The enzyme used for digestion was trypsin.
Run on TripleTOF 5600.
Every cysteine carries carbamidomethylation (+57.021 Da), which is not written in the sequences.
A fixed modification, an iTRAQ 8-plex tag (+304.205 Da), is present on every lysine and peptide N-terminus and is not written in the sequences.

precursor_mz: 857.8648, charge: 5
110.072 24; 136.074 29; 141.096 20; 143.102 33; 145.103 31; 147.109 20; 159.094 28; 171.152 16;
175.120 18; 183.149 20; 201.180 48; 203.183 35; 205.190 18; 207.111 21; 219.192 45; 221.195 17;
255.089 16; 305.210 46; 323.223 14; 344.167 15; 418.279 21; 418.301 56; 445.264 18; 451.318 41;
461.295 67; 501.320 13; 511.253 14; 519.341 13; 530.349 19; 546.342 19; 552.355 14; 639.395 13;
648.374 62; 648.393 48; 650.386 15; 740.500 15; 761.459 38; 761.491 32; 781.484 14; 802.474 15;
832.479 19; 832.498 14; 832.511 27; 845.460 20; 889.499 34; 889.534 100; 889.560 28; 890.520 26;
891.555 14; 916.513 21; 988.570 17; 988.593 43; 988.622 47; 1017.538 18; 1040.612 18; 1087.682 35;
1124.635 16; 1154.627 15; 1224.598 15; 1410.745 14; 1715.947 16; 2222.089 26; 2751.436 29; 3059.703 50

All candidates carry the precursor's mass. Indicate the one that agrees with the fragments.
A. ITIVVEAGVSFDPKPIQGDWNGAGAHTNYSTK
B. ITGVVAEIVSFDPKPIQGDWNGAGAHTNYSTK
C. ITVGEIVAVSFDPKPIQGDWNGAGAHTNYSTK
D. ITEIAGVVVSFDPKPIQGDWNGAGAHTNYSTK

D fits best. Number of matched b and y ions: 11 for A, 11 for B, 11 for C and 16 for D.

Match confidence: 99%
Peaks accounted for:
m/z 110.072: Imm-H
m/z 136.074: Imm-Y
m/z 159.094: Imm-W
m/z 418.301: b1
m/z 451.318: y1
m/z 511.253: int(PIQGD)
m/z 519.341: b2
m/z 552.355: y2
m/z 639.395: y3
m/z 648.393: b3
m/z 740.500: int(PKPI)
m/z 761.459: b4
m/z 802.474: y4
m/z 832.511: b5
m/z 889.534: b6
m/z 916.513: y5
m/z 988.593: b7
m/z 1017.538: y6
m/z 1087.682: b8
m/z 1154.627: y7
m/z 1410.745: y11